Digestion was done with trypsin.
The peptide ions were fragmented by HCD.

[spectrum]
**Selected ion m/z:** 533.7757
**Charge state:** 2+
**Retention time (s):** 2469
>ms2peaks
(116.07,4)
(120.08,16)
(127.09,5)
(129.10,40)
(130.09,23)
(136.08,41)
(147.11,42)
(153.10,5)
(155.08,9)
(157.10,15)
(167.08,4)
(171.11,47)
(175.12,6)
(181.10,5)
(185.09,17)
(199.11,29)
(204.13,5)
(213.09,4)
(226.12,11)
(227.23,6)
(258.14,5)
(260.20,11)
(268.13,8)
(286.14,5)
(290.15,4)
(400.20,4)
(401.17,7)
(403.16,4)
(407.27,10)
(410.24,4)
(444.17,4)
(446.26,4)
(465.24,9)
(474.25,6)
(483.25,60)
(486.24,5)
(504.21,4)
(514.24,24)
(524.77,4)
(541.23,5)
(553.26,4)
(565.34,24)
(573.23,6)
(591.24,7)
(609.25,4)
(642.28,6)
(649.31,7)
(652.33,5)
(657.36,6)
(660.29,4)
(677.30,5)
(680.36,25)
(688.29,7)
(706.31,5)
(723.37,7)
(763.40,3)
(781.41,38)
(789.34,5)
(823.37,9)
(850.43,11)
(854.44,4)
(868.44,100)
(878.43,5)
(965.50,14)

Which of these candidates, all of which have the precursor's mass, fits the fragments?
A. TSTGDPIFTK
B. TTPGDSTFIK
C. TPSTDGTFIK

Answer: C (TPSTDGTFIK). Per candidate, the matched b and y ions number 3 for A, 6 for B and 12 for C.

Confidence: 99%
What each peak is:
* 120.08 = immonium F
* 129.10 = y1-H2O
* 130.09 = y1-NH3
* 147.11 = y1
* 157.10 = internal PS-CO
* 167.08 = internal PS-H2O
* 171.11 = a2
* 181.10 = b2-H2O
* 185.09 = internal PS
* 199.11 = b2
* 258.14 = a3
* 260.20 = y2
* 268.13 = b3-H2O
* 286.14 = b3
* 401.17 = internal PSTD
* 407.27 = y3
* 474.25 = y9-H2O 2+
* 483.25 = y9 2+
* 524.77 = p-H2O 2+
* 541.23 = b6-H2O
* 565.34 = y5
* 642.28 = b7-H2O
* 660.29 = b7
* 680.36 = y6
* 763.40 = y7-H2O
* 781.41 = y7
* 789.34 = b8-H2O
* 850.43 = y8-H2O
* 868.44 = y8
* 965.50 = y9